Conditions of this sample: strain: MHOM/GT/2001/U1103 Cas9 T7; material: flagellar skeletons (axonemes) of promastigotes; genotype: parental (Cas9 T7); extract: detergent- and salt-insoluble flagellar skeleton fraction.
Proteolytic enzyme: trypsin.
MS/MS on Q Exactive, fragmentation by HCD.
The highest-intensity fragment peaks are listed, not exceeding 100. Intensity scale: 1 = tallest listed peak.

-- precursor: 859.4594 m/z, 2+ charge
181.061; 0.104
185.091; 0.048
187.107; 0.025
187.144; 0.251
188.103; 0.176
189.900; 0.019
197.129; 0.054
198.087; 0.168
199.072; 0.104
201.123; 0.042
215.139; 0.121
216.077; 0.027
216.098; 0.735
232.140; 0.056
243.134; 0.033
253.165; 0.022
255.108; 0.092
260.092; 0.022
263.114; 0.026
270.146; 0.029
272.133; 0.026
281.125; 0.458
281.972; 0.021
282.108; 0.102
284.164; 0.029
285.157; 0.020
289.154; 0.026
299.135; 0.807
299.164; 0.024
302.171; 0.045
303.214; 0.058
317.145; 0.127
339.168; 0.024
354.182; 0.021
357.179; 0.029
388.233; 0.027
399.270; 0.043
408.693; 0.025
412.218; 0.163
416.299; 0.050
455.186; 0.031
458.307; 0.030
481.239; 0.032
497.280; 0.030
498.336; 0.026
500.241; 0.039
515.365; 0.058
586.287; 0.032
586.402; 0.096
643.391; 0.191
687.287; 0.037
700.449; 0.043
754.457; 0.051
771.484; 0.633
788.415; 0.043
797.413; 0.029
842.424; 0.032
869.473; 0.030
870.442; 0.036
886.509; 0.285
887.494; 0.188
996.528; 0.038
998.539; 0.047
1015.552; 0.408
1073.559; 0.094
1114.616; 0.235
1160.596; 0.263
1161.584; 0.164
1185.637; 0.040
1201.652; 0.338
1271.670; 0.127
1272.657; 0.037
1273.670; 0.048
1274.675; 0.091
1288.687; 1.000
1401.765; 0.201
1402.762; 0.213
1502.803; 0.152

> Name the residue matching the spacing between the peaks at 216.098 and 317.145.
Peak-to-peak difference 101.047; matches threonine (T), residue mass 101.048.

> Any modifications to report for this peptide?
No, none to report.

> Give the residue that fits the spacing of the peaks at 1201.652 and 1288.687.
Gap: 87.035 | Match: serine (S) | Residue mass: 87.032

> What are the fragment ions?
303.214 y2 +RK | 416.299 y3 +I | 515.365 y4 +V | 586.402 y5 +A | 700.449 y6 +N | 771.484 y7 +A | 886.509 y8 +D | 1015.552 y9 +E | 1114.616 y10 +V | 1201.652 y11 +S | 1288.687 y12 +S | 1401.765 y13 +I | 1502.803 y14 +T | 216.098 b2 +NT | 317.145 b3 +T | 399.270 y3-NH3 | 498.336 y4-NH3 | 754.457 y7-NH3 | 869.473 y8-NH3 | 1271.670 y12-NH3 | 198.087 b2-H2O | 199.072 b2-NH3 | 299.135 b3-H2O | 412.218 b4-H2O | 500.241 b5-NH3 | 586.287 b6-H2O | 188.103 a2 | 289.154 a3 | 187.107 SV internal | 187.144 TI-CO internal | 197.129 TI-H2O internal | 201.123 IS internal | 215.139 TI internal | 285.157 NAV internal | 302.171 TIS internal | 1402.762 y13 isotope

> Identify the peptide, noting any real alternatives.
NTTISSVEDANAVIRK, 99%

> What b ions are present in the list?
b2 and b3.

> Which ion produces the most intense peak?
m/z 1288.687 represents y12, namely the last 12 residues (SSVEDANAVIRK), charge 1+.

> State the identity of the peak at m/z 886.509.
Peak at m/z 886.509, assigned y8: the last 8 residues (DANAVIRK), charge 1+.

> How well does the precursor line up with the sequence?
Against the calculated m/z of 859.4576, the error is +2.1 ppm.